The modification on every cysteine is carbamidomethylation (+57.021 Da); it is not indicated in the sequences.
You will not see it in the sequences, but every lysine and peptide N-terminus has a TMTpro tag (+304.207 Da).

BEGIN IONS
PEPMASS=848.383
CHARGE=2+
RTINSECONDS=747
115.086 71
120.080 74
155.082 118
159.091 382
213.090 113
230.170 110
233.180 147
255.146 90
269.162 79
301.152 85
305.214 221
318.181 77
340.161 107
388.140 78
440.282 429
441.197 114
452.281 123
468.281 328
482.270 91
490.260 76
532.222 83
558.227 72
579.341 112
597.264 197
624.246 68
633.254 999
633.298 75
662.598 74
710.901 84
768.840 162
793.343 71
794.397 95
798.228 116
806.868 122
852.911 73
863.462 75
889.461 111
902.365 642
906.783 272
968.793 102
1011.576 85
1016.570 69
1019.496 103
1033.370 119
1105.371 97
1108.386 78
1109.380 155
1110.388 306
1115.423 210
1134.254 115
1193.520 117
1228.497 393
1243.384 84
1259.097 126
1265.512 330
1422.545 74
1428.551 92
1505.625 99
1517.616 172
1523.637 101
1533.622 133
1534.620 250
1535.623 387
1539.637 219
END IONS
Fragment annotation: 318.181 y2 +WI, 902.365 y7, 1228.497 y11, 468.281 b1 +Y, 794.397 b5, 1265.512 b9, 440.282 a1, 159.091 imm(W), 305.214 whole tag
Peptide candidates:
1. YPGGDCSSDIWI with a sodium ion in place of a proton (+21.982 Da); the site is not settled - 30%
2. something else - 70%
Measured neutral mass: 1694.751 Da

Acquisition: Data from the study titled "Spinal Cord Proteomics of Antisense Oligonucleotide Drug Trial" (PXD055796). Sample species: Homo sapiens. Proteins were proteolysed with trypsin. Instrument = Orbitrap Astral; fragmentation = HCD.